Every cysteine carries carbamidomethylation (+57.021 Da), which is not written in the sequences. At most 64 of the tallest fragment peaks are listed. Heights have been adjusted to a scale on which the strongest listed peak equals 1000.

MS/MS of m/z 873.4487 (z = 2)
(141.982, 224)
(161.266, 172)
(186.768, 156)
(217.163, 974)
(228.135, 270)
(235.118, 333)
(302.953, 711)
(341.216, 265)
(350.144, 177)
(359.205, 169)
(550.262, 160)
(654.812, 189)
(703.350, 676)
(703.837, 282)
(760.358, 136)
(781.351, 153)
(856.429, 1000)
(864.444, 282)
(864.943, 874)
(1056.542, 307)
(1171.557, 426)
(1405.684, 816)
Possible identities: {"QVLPHDSLPANSQPSR": "90%"}
Mods: none
Molecular formula: C74H120N24O25
Error: -1.6 ppm
Intensity explained: 69%
Bonds covered: 7 of 15
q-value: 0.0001
Source protein: Histone acetyltransferase KAT6A (KAT6A, Q92794)
Taxon: Homo sapiens
Neutral mass: 1744.883 Da
Interpreted peaks: 856.429 y8 | 864.943 p-NH3++ | 1405.684 y13 | 703.350 y13++ | 1171.557 y11 | 235.118 internal PH | 1056.542 y10 | 864.444 p-H2O++ | 228.135 b2 | 341.216 b3 | 654.812 y12++ | 350.144 internal PHD | 359.205 y3 | 550.262 internal PHDSL | 760.358 b7-NH3

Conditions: Biological source: Homo sapiens. The sample: strain: HEK293; material: cells; extract: FLAG immunoprecipitation. Protease used: trypsin. Acquisition details: instrument Q Exactive HF, fragmentation HCD.